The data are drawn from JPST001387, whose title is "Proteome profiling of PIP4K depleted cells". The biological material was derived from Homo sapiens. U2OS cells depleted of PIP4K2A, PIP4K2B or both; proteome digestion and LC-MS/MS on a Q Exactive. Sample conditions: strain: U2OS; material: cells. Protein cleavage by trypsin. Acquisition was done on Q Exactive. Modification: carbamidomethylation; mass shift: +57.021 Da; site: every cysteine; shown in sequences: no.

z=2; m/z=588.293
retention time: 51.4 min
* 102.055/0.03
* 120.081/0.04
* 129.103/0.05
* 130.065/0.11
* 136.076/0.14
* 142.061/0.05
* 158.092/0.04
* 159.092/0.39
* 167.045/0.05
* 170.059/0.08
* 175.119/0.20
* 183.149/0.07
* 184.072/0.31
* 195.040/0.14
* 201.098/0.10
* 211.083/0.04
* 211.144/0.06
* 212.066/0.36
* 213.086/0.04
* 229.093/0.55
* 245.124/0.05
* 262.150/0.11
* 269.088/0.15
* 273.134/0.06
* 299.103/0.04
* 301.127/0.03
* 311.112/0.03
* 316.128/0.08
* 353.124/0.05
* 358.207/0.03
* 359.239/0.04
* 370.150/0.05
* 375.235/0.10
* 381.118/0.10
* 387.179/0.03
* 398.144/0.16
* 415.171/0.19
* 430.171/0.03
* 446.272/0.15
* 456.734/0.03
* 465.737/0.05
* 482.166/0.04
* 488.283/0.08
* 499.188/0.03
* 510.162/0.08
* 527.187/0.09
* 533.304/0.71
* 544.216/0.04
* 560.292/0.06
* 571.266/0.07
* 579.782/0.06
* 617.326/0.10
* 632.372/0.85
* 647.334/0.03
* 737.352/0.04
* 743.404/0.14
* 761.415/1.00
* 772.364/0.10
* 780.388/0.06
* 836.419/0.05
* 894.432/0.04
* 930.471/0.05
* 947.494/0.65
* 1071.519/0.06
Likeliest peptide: NNWEVSALSR [99%]
Mods: none; Elemental formula: C50H78N16O17; Monoisotopic mass: 1174.5731 Da; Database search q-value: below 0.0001; Organism: Homo sapiens
Interpreted peaks: [(761.415, "y7"), (632.372, "y6"), (533.304, "y5"), (947.494, "y8"), (229.093, "b2"), (159.092, "imm. W"), (212.066, "b2-NH3"), (175.119, "y1"), (415.171, "b3"), (398.144, "b3-NH3"), (446.272, "y4"), (743.404, "y7-H2O"), (262.150, "y2"), (201.098, "a2"), (375.235, "y3"), (527.187, "b4-NH3"), (316.128, "internal-WE"), (579.782, "precursor-NH3++"), (273.134, "internal-NW-CO"), (245.124, "y2-NH3"), (465.737, "y8-NH3++"), (930.471, "y8-NH3"), (544.216, "b4"), (158.092, "y1-NH3"), (211.083, "b2-H2O"), (387.179, "a3"), (102.055, "imm. E"), (358.207, "y3-NH3"), (301.127, "internal-NW"), (430.171, "internal-NWE")]